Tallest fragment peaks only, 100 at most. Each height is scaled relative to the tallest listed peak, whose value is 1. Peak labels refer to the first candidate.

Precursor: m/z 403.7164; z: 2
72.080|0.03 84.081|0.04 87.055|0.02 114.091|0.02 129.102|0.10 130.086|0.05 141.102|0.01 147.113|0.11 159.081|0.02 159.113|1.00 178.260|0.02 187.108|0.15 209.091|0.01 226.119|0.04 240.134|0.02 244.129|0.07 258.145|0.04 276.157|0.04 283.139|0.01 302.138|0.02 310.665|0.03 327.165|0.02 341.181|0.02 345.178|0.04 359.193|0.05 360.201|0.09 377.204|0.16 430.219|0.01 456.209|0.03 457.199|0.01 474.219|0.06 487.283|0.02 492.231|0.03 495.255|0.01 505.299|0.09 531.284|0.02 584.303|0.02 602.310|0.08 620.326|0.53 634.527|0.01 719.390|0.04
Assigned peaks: y1+ +K at 147.11, y2+ +E at 276.16, y3+ +T at 377.20, y4+ +K at 505.30, y5+ +D at 620.33, y5++ at 310.67, y6+ +V at 719.39, y6++ at 360.20, b2+ +SV at 187.11, b3+ +D at 302.14, b5+ +KT at 531.28, y1-H2O+ at 129.10, y1-NH3+ at 130.09, y2-H2O+ at 258.15, y3-H2O+ at 359.19, y4-H2O+ at 487.28, y5-H2O+ at 602.31, a2+ at 159.11, int. DK at 244.13, int. DKT-H2O at 327.17, int. DKT at 345.18, int. DKTE at 474.22, imm. V at 72.08, imm. K-NH3 at 84.08
Peptide: SVDKTEK (high)
Share of listed intensity explained: 90%; Cleavages seen: 6 of 6; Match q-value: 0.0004

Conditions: The sample: organism: Saccharomyces cerevisiae. Proteins were cut into peptides with trypsin. MS2 fragmentation method: HCD.